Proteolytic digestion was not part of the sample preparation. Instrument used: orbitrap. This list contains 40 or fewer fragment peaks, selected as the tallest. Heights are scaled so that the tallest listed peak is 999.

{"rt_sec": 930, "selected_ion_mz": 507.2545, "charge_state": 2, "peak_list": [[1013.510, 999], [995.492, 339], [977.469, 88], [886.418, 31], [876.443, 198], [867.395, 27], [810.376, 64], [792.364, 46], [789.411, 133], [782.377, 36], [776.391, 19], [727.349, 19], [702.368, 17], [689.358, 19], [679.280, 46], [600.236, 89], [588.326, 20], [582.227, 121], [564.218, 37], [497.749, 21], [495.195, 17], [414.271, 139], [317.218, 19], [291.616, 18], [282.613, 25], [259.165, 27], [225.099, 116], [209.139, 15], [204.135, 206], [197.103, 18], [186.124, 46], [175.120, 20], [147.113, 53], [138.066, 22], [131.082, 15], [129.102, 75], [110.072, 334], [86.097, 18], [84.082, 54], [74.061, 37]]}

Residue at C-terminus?
Lysine, symbol K.

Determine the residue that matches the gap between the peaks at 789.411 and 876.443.
Peak-to-peak difference 87.032; matches serine (S), residue mass 87.032.

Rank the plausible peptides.
* HSSNSSPIGK, probability 99%

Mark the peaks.
- 84.082: K-NH3 immonium
- 86.097: L/I immonium
- 110.072: H immonium
- 129.102: y1-H2O
- 147.113: y1
- 186.124: y2-H2O
- 197.103: a2
- 204.135: y2
- 225.099: b2
- 291.616: b6-H2O++
- 317.218: y3
- 414.271: y4
- 495.195: b5-H2O
- 582.227: b6-H2O
- 600.236: b6
- 679.280: b7-H2O
- 782.377: a8
- 789.411: y8
- 792.364: b8-H2O
- 810.376: b8
- 867.395: b9
- 876.443: y9

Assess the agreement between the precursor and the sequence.
The error is +0.7 ppm, given a calculated m/z of 507.2542.

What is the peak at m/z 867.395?
Identity of m/z 867.395: b9 - the first 9 residues (HSSNSSPIG), charge 1+.

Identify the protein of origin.
Telomere-associated protein RIF1 (RIF1, Q5UIP0), residues 2229 to 2238.